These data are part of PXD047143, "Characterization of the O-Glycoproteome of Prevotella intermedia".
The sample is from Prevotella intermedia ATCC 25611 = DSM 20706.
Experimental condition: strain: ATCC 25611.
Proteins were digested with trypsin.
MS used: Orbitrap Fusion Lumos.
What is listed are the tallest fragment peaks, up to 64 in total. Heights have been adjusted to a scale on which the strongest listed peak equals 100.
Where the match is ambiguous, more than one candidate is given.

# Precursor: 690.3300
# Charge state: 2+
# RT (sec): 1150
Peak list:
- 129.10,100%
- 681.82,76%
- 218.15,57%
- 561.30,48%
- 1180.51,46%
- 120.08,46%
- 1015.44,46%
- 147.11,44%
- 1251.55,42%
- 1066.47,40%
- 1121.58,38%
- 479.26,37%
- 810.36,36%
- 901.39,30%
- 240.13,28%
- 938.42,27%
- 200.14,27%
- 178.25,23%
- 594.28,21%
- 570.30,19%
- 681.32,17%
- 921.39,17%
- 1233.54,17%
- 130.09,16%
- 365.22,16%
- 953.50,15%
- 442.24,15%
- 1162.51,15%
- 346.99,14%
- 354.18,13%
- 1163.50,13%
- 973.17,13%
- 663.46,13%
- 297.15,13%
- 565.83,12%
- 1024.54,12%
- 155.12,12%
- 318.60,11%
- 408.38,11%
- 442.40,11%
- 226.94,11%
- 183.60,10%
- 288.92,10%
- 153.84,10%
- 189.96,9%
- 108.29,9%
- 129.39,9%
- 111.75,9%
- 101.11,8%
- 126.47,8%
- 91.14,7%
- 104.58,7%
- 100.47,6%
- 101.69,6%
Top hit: KANGAQSEDNFAK [99%]
Mods: none
Elemental formula: C57H90N18O22
Mass error: -1.6 ppm
Bond coverage: 10 of 12
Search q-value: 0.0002
Annotation:
| m/z | ion |
|---|---|
| 147.11 | y1 |
| 218.15 | y2 |
| 365.22 | y3 |
| 479.26 | y4 |
| 594.28 | y5 |
| 810.36 | y7 |
| 938.42 | y8 |
| 1066.47 | y10 |
| 1180.51 | y11 |
| 1251.55 | y12 |
| 200.14 | b2 |
| 442.24 | b5 |
| 570.30 | b6 |
| 901.39 | b9 |
| 1015.44 | b10 |
| 1162.51 | b11 |
| 1233.54 | b12 |
| 129.10 | y1-H2O |
| 130.09 | y1-NH3 |
| 921.39 | y8-NH3 |
| 1163.50 | y11-NH3 |
| 297.15 | b3-NH3 |
| 354.18 | b4-NH3 |
| 101.11 | a1 |
| 681.32 | precursor-H2O++ |
| 681.82 | precursor-NH3++ |
| 120.08 | immonium F |